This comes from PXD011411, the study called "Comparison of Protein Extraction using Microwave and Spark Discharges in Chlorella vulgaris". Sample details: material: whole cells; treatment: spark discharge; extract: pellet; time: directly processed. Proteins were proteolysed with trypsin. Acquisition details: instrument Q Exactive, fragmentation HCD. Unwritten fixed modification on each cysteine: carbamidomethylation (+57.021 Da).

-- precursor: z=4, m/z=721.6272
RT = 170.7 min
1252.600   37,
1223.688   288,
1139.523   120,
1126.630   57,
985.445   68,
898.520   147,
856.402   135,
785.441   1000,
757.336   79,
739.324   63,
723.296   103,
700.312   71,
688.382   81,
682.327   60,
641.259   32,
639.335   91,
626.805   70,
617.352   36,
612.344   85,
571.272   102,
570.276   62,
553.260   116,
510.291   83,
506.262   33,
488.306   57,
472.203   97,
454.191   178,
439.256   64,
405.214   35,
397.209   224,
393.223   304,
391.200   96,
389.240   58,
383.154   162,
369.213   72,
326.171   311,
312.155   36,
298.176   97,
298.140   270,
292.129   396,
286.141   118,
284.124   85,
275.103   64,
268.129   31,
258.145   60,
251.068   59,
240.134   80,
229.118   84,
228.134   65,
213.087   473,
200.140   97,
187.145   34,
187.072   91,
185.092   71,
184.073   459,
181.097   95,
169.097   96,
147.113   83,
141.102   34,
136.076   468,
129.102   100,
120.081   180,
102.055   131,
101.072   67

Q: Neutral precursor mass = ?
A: Applying (m/z − 1.00728) × 4 yields 2882.480 Da.

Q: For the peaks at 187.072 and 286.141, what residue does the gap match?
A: Between the peaks lies a gap of 99.069, matching valine (V), for which the residue mass is 99.068.

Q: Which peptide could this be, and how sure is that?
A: EGVDAVEGVEATIYQVPDILPAEVLEK, confident

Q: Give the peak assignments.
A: 785.441 y7; 213.087 PD internal; 136.076 imm(Y); 292.129 YQ internal; 326.171 PDI internal; 393.223 y7++; 1223.688 y11; 298.140 PAE internal; 397.209 PAEV internal; 454.191 b5-H2O; 383.154 b4-H2O; 898.520 y8; 856.402 b9; 102.055 a1; 1139.523 b12-H2O; 286.141 b3; 553.260 b6-H2O; 571.272 b6; 129.102 y1-H2O; 200.140 QV-CO internal; 472.203 b5; 169.097 PA internal; 391.200 YQV internal; 639.335 PAEVLE internal; 187.072 b2; 612.344 y11++; 229.118 VE internal; 510.291 PAEVL internal; 147.113 y1; 688.382 y6; 757.336 b8; 185.092 PD-CO internal; 700.312 b7; 985.445 b10; 101.072 imm(Q); 228.134 QV internal; 439.256 PDIL internal; 739.324 b8-H2O; 258.145 a3; 389.240 y3; 488.306 y4; 1126.630 y10; 1252.600 b13-H2O; 312.155 VPD internal; 617.352 y5; 405.214 IYQ internal; 141.102 PA-CO internal; 506.262 TIYQ internal; 268.129 b3-H2O

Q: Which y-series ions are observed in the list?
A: y1, y3, y4, y5, y6, y7, y8, y10 and y11.

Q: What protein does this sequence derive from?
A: NAD(P)H dehydrogenase (quinone) (D9Q98_006859, A0A9D4TIZ9), residues 25 to 51.

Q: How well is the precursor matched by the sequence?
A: We calculate m/z 721.6273, so the error is -0.1 ppm.